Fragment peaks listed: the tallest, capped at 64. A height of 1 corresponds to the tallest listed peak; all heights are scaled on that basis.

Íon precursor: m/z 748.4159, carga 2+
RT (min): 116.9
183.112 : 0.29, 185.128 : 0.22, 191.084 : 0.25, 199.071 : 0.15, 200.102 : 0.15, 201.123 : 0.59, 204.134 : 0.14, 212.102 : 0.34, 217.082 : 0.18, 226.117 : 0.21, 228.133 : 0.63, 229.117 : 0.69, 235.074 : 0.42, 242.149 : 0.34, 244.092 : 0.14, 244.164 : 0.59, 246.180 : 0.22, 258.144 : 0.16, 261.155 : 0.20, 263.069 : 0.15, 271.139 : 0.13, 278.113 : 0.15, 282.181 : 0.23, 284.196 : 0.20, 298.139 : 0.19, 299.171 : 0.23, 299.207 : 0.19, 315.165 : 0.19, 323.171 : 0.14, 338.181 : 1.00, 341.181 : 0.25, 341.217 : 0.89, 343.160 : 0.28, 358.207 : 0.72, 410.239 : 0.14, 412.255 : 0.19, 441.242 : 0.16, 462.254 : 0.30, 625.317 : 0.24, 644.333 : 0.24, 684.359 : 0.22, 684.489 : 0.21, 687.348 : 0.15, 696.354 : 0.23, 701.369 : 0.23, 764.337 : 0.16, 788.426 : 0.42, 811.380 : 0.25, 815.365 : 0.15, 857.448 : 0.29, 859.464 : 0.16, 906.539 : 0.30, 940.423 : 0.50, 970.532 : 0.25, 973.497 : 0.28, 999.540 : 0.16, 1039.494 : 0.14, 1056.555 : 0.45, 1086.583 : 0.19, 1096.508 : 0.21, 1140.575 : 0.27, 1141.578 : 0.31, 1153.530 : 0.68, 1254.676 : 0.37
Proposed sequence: GVAAQVLGLQAM[+15.9949]PPK
Conf.: confident
Modified residues: oxidation on M12 | Chemical formula: C66H114N18O19S | Theoretical neutral mass: 1494.8228 Da | Precursor mass error: -3.7 ppm | Matched intensity: 18% | Cleavages seen: 7 of 14 | Source protein: DsrN protein (dsrN, Q8KAB5) | Position in protein: 124-138 | Protein's organism: Chlorobaculum tepidum | Order taken from the database: G1-A3, Q5-V6, G8-L9, Q10-M12, P14-K15
Annotated peaks: y2 = 244.164, y3 = 341.217, y6 = 687.348, y8 = 857.448, y9 = 970.532, b3 = 228.133, b4 = 299.171, y9-CH4SO = 906.539
Looks chimeric with: LDLGGVEDAYSEVK (2+), giving b2 = 229.117, y2 = 246.180, y4 = 462.254, y5 = 625.317, y6 = 696.354, y7 = 811.380, y8 = 940.423, y9 = 1039.494, y10 = 1096.508, y11 = 1153.530

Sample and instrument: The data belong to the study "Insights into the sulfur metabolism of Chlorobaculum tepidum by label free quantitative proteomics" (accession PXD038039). The sample was prepared from Chlorobaculum tepidum TLS. Sample conditions: material: whole cell lysate; time: 20 hours post incubation. Digest: trypsin. Frag. method: HCD.